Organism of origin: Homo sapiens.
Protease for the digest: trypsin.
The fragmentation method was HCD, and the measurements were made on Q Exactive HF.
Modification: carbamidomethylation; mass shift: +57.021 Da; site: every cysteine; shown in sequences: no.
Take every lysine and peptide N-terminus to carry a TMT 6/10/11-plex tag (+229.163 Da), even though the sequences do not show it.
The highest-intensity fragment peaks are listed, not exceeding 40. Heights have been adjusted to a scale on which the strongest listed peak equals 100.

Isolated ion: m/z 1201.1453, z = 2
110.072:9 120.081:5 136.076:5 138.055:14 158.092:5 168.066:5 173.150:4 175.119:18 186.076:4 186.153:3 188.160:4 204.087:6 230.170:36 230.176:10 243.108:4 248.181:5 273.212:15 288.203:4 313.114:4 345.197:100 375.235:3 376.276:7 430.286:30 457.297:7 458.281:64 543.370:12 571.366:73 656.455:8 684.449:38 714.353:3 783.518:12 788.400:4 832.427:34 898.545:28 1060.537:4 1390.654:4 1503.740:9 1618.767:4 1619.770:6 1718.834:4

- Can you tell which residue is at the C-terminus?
  R, arginine.

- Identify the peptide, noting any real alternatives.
  DILLVDLNSEIDTNQNSLR
Confidence in the match: 0.99

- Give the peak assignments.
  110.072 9 unassigned
120.081 5 unassigned
136.076 5 unassigned
138.055 14 unassigned
158.092 5 y1-17
168.066 5 unassigned
173.150 4 unassigned
175.119 18 y1
186.076 4 unassigned
186.153 3 unassigned
188.160 4 unassigned
204.087 6 unassigned
230.170 36 intact tag
230.176 10 unassigned
243.108 4 internal NQ
248.181 5 unassigned
273.212 15 unassigned
288.203 4 y2
313.114 4 unassigned
345.197 100 b1
375.235 3 y3
376.276 7 unassigned
430.286 30 a2
457.297 7 unassigned
458.281 64 b2
543.370 12 a3
571.366 73 b3
656.455 8 a4
684.449 38 b4
714.353 3 y6-17
783.518 12 b5
788.400 4 unassigned
832.427 34 y7
898.545 28 b6
1060.537 4 y9
1390.654 4 y12
1503.740 9 y13
1618.767 4 y14
1619.770 6 y14 isotope
1718.834 4 unassigned

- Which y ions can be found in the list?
  y1, y2, y3, y7, y9, y12, y13 and y14.